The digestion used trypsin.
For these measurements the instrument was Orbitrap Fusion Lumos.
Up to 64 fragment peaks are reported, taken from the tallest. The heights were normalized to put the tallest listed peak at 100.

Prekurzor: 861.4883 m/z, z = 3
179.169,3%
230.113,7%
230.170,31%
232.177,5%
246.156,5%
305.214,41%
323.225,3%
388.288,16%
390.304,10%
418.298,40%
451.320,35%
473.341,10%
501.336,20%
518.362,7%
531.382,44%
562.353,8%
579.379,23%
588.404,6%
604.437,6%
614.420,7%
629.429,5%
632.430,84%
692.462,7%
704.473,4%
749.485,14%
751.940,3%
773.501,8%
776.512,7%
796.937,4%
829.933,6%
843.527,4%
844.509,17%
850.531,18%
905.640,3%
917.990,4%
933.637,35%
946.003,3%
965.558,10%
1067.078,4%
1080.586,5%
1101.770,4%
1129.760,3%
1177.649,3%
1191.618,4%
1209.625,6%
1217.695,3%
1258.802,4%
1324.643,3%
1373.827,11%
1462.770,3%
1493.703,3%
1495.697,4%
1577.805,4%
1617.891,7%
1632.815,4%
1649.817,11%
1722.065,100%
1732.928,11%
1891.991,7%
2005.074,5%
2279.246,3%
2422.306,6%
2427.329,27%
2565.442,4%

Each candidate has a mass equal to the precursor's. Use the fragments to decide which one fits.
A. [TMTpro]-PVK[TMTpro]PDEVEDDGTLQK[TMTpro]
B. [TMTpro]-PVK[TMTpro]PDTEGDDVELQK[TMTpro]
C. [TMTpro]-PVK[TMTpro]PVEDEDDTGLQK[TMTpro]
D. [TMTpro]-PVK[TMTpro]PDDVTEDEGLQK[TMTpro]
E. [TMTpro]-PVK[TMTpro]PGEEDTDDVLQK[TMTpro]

C: [TMTpro]-PVK[TMTpro]PVEDEDDTGLQK[TMTpro]. In terms of matched b and y ions, the counts are 15 for A, 7 for B, 19 for C, 8 for D and 7 for E.

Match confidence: confident
Explained peaks: 305.214 [whole tag]; 451.320 [y1]; 473.341 [a2]; 501.336 [b2]; 562.353 [y2-NH3]; 579.379 [y2]; 629.429 [int. VK[TMTpro]P]; 692.462 [y3]; 749.485 [y4]; 751.940 [b8++]; 850.531 [y5]; 905.640 [a3]; 933.637 [b3]; 946.003 [b12++]; 965.558 [y6]; 1080.586 [y7]; 1101.770 [a5]; 1129.760 [b5]; 1191.618 [y8-H2O]; 1209.625 [y8]; 1258.802 [b6]; 1324.643 [y9]; 1373.827 [b7]; 1617.891 [b9]; 1649.817 [y12]; 1732.928 [b10]